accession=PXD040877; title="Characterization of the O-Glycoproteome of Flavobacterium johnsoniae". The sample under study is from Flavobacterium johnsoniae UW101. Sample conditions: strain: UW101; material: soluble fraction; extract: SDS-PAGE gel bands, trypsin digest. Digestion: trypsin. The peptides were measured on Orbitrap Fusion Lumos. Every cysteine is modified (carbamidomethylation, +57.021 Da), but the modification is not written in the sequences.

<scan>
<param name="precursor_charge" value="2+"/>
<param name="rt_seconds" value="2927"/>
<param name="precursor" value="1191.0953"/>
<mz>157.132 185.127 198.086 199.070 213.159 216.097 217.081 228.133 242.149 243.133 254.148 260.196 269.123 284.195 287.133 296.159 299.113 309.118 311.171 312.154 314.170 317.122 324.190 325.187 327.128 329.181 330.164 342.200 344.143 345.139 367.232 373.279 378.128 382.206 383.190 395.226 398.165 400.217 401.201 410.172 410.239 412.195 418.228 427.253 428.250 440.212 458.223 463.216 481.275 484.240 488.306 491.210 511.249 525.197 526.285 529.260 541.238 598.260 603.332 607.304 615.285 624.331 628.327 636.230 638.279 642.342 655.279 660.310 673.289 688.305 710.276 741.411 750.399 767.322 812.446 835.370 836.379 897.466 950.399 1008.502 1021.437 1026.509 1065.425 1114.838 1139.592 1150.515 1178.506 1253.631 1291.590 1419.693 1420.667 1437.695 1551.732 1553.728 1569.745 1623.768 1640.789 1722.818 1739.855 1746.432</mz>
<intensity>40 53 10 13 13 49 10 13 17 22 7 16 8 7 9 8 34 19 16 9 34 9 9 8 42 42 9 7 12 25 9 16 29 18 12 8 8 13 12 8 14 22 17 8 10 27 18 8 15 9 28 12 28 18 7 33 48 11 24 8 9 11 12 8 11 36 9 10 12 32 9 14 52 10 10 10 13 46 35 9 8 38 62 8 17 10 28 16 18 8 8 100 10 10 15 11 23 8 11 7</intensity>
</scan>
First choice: ALESQLVANW[+15.9949]NLEFFDDLIK, 75% / another sequence or form, 25%
Measured neutral mass: 2380.176 Da
Assignments: y11-H2O+ (1437.695) | b2+ (185.127) | y6+ (750.399) | y7+ (897.466) | int SQL (329.181) | int ESQ-H2O (327.128) | a2+ (157.132) | y8+ (1026.509) | b6+ (642.342) | b3+ (314.170) | b5+ (529.260) | int FDD (378.128) | b5-H2O+ (511.249) | y4+ (488.306) | int ESQ (345.139) | y5+ (603.332) | y13+ (1640.789) | int LESQ (458.223) | int FFDD (525.197) | y9+ (1139.592) | int SQL-H2O (311.171) | y10+ (1253.631) | y3+ (373.279) | y2+ (260.196) | y12+ (1569.745) | b7+ (741.411) | int FDDL (491.210) | b4+ (401.201) | int DDL (344.143) | b4-H2O+ (383.190) | b6-H2O+ (624.331) | y14+ (1739.855) | y13-NH3+ (1623.768) | int SQLV (428.250) | b8+ (812.446) | y12-H2O+ (1551.732) | int LES (330.164) | int LES-H2O (312.154) | y8-H2O+ (1008.502) | b3-H2O+ (296.159) | y14-NH3+ (1722.818) | int FFD (410.172) | int LVA (284.195) | int DLI (342.200)